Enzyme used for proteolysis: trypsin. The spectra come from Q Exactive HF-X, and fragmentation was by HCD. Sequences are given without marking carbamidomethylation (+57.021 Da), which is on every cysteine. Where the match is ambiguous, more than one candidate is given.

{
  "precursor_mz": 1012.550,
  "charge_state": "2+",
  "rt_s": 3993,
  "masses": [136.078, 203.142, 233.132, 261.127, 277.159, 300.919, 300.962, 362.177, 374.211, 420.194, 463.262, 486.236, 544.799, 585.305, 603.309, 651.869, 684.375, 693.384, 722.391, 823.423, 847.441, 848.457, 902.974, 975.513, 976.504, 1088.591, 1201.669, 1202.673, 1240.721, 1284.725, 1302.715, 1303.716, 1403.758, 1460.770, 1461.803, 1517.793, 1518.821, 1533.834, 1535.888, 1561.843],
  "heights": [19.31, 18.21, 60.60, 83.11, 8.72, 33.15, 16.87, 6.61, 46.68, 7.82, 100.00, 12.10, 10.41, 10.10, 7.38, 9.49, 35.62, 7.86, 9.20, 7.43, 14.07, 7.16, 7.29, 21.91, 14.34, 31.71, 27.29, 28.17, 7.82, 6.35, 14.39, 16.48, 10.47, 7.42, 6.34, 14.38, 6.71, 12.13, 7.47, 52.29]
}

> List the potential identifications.
DRVDVVYQLLTTGTPYLA
Chance of being right: 0.99
Next best: none

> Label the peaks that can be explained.
136.08 Y immonium, 203.14 y2, 233.13 internal PY-CO, 261.13 internal PY, 277.16 internal YL, 362.18 internal TPY, 374.21 internal PYL, 463.26 y4, 486.24 b4, 544.80 b9 2+, 585.31 b5, 603.31 y6-H2O, 651.87 b11 2+, 684.38 b6, 693.38 b12-H2O 2+, 722.39 b13-NH3 2+, 823.42 y8, 847.44 b7, 902.97 b16-NH3 2+, 975.51 b8, 1088.59 b9, 1201.67 b10, 1202.67 b10 13C, 1284.73 b11-H2O, 1302.72 b11, 1303.72 b11 13C, 1403.76 b12, 1460.77 b13, 1533.83 a14, 1561.84 b14

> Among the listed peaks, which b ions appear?
b4, b5, b6, b7, b8, b9, b10, b11, b12, b13 and b14.

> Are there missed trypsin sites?
1; cleavage was missed after R2.

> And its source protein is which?
DEAD-box ATP-dependent RNA helicase CshB (cshB, A0A2R8A1F1, Carnobacterium divergens), residues 230 to 247 (other genes whose proteins hold it: 1).

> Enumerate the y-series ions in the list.
y2, y4 and y8.